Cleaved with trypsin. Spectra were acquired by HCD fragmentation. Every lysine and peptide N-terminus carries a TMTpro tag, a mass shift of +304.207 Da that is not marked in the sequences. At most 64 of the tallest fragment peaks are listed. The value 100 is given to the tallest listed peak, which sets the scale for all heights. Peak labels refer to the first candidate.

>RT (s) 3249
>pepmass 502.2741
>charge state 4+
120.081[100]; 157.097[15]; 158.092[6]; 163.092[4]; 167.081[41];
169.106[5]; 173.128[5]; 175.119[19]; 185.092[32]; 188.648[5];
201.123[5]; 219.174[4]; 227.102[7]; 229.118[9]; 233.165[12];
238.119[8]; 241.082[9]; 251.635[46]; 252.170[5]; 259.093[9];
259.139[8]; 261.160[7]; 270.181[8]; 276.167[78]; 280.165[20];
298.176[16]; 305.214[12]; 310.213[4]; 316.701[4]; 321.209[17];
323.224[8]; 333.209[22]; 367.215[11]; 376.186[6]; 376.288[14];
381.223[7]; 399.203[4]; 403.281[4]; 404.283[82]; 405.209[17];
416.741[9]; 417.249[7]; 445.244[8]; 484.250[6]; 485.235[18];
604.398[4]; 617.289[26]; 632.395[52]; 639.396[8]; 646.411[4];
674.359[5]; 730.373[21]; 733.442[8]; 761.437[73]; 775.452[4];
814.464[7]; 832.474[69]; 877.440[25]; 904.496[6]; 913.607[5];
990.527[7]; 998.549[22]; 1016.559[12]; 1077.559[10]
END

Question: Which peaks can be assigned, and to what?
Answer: y_1 175.119; y_2 276.167; y_3 405.209; y_4^2 251.635; y_5 617.289; y_6 730.373; y_7 877.440; y_8 990.527; y_9 1077.559; b_1 404.283; b_3 632.395; b_4 761.437; b_5 832.474; b_7 1016.559; y_1-NH3 158.092; y_2-NH3 259.139; y_4-H2O 484.250; y_4-NH3 485.235; b_5-H2O 814.464; b_7-H2O 998.549; a_1 376.288; a_3 604.398; a_4 733.442; int PS-CO 157.097; int PS-H2O 167.081; int SI-CO 173.128; int PS 185.092; int SI 201.123; int PE 227.102; int VE 229.118; int IF-CO 233.165; int EE-H2O 241.082; int EE 259.093; int IF 261.160; int PSI-H2O 280.165; int PSI 298.176; int FLD 376.186; int PSIF 445.244; imm. F 120.081; tag ion 305.214

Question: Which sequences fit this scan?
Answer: VVEEAPSIFLDPETR (0.99)

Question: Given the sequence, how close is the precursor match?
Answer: Compared with the calculated m/z (502.2746), the error amounts to -1.0 ppm.

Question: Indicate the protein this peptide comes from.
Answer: Propionyl-CoA carboxylase alpha chain, mitochondrial (Pcca, Q91ZA3), residues 295 to 309.